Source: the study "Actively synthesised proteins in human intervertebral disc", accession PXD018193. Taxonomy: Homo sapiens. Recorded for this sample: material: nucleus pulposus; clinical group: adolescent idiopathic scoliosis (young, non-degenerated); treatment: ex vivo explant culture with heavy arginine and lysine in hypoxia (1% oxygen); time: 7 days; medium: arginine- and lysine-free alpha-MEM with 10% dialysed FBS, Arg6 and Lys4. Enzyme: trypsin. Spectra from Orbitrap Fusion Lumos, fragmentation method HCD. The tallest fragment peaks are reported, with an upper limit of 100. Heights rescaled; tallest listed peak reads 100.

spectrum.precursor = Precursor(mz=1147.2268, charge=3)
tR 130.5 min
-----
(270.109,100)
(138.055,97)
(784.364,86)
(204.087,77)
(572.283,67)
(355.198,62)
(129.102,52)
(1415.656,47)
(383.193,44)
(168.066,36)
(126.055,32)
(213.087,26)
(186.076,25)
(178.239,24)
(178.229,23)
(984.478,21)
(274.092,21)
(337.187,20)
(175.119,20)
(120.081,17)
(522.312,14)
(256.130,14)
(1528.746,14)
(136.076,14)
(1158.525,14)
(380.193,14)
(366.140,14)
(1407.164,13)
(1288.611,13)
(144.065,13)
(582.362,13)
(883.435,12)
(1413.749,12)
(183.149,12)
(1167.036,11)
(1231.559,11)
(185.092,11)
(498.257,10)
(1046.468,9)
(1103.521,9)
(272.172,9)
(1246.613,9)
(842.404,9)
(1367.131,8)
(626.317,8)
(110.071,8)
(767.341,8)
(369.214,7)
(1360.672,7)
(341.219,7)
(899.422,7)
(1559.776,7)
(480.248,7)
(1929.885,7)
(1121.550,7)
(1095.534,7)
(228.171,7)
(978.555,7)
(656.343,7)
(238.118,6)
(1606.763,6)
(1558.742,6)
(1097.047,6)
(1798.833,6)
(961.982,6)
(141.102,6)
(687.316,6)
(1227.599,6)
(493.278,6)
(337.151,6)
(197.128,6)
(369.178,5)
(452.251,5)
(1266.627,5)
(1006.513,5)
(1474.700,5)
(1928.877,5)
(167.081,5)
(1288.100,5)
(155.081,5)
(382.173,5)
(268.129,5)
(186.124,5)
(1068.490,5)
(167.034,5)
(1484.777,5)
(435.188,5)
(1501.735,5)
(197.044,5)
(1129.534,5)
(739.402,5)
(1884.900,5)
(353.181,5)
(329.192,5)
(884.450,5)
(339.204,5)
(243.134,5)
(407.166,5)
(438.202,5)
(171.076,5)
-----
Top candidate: KVPDGLPSALEQLYMEH[Carbamidomethyl]NNVYTVPDSYFR - 0.60 or KVPDGLPSALEQLYME[Carbamidomethyl]HNNVYTVPDSYFR - 0.10
Positional isomers that this scan does not fully resolve.
Fragment assignments under the best match:
ion	m/z
y1	175.119
y3²⁺	243.134
y4	572.283
y5	687.316
y6	784.364
y7	883.435
y8	984.478
y10	1246.613
y11	1360.672
y12	1474.700
y14²⁺	899.422
y15	1928.877
y16²⁺	1046.468
y18²⁺	1167.036
y19²⁺	1231.559
y20²⁺	1288.100
y22²⁺	1367.131
y23²⁺	1415.656
y27²⁺	1606.763
b2	228.171
b10	978.555
y6-NH3	767.341
y9-H2O	1129.534
y18-NH3²⁺	1158.525
y23-NH3²⁺	1407.164
b5-NH3	480.248
internal PSA-H2O	238.118
internal PSA	256.130
internal PDG	270.109
internal GLPS	355.198
internal VPDG	369.178
internal LPSA	369.214
internal PDGL	383.193
internal PSALE	498.257
internal PSALEQ	626.317
imm H	110.071
imm F	120.081
imm Y	136.076
y20²⁺ M+1	1288.611
y15 M+1	1929.885